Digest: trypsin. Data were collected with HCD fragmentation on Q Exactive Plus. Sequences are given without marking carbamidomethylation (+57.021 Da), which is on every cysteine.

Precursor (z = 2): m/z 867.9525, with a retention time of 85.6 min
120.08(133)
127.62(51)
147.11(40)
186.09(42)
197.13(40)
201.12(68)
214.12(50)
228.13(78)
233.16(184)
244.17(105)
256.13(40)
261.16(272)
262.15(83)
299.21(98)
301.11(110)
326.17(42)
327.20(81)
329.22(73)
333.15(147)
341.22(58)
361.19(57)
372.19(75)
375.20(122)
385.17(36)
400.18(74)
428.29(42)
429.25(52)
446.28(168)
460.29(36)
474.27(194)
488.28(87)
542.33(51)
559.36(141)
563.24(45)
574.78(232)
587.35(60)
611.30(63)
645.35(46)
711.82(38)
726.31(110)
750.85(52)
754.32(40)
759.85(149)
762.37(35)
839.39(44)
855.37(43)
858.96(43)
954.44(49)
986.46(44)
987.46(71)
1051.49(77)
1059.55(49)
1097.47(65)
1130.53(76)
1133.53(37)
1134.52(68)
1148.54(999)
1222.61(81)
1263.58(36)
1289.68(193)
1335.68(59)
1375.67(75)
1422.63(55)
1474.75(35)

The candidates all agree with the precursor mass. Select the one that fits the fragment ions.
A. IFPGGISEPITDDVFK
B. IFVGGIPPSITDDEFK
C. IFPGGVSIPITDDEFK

B = IFVGGIPPSITDDEFK.

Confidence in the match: 99%
Peak annotations: 120.08 -> immonium F, 147.11 -> y1, 201.12 -> SI internal, 214.12 -> VGG internal, 228.13 -> GGI internal, 233.16 -> a2, 261.16 -> b2, 327.20 -> VGGI internal, 361.19 -> FVGG internal, 446.28 -> a5, 474.27 -> b5, 559.36 -> a6, 574.78 -> y10++, 587.35 -> b6, 611.30 -> PPSITD internal, 754.32 -> y6, 954.44 -> y8, 1051.49 -> y9, 1130.53 -> y10-H2O, 1148.54 -> y10, 1375.67 -> y13, 1474.75 -> y14